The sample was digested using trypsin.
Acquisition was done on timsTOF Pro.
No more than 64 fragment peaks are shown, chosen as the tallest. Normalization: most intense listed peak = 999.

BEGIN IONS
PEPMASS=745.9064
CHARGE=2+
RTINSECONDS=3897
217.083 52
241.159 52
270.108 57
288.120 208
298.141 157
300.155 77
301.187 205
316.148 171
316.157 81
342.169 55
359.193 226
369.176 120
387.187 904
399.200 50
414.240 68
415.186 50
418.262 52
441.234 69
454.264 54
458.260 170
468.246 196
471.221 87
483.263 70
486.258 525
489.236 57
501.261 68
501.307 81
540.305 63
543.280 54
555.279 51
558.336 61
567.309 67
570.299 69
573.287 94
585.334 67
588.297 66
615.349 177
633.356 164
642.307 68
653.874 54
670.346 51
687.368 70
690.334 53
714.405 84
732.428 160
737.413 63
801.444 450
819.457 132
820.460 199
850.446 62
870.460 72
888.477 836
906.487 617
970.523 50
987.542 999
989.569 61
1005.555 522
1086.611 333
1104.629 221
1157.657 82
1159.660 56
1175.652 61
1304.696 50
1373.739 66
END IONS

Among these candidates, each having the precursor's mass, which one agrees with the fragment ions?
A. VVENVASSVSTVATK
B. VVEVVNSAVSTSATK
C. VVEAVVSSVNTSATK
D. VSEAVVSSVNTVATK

Final answer: D, VSEAVVSSVNTVATK.

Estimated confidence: high, 99%
Peak annotations: 987.54 (y10-H2O), 387.19 (b4), 888.48 (y9-H2O), 906.49 (y9), 486.26 (b5), 1005.56 (y10), 801.44 (y8-H2O), 1086.61 (y11-H2O), 359.19 (a4), 1104.63 (y11), 288.12 (int(SEA)), 301.19 (y3-H2O), 468.25 (b5-H2O), 615.35 (y6-H2O), 316.15 (b3), 458.26 (a5), 633.36 (y6), 732.43 (y7), 298.14 (b3-H2O), 819.46 (y8), 369.18 (b4-H2O), 714.41 (y7-H2O), 1157.66 (y12-H2O), 501.31 (y5-H2O), 300.16 (int(EAV)), 687.37 (y14-H2O(2+)), 567.31 (b6-H2O), 585.33 (b6), 1373.74 (y14-H2O), 1175.65 (y12), 270.11 (int(SEA-H2O)), 217.08 (int(SE)), 418.26 (y4), 1304.70 (y13)